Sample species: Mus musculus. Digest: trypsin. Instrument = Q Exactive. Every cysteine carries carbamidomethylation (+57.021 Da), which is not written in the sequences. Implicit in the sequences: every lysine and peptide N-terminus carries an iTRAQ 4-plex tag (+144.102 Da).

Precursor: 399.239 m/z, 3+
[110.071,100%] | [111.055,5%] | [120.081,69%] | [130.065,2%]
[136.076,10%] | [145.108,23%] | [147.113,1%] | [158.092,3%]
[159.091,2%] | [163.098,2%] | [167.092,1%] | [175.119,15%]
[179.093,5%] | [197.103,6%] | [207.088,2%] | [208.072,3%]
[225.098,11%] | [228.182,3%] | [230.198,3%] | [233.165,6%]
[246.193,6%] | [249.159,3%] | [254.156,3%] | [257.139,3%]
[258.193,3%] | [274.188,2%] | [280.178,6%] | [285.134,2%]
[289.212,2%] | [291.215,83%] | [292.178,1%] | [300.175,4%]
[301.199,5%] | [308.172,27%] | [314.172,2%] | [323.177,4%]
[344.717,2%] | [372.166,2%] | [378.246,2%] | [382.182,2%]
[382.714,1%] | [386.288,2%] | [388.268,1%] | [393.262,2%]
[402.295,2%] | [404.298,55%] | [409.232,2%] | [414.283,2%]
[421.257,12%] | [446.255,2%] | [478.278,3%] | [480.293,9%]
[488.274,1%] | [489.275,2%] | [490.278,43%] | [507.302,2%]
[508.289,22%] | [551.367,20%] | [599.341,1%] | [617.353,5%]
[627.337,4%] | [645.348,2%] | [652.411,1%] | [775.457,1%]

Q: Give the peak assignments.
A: immonium H at 110.07 | immonium F at 120.08 | immonium Y at 136.08 | whole tag at 145.11 | internal SH-CO at 197.10 | internal SH-H2O at 207.09 | internal SH at 225.10 | internal HF-CO at 257.14 | y1-NH3 at 274.19 | a1 at 280.18 | internal HF at 285.13 | y1 at 291.22 | b1 at 308.17 | b4-H2O++ at 314.17 | b4++ at 323.18 | y4++ at 344.72 | internal SHF at 372.17 | y2-H2O at 386.29 | a2 at 393.26 | y2 at 404.30 | b2 at 421.26 | a3 at 480.29 | b3-H2O at 490.28 | b3 at 508.29 | y3 at 551.37 | a4 at 617.35 | b4-H2O at 627.34 | b4 at 645.35 | y5 at 775.46

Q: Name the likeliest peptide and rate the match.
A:
1. YLSHFLK: near certain, 99%

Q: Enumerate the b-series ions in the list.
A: b1, b2, b3 and b4.

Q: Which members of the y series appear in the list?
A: y1, y2, y3, y4 and y5.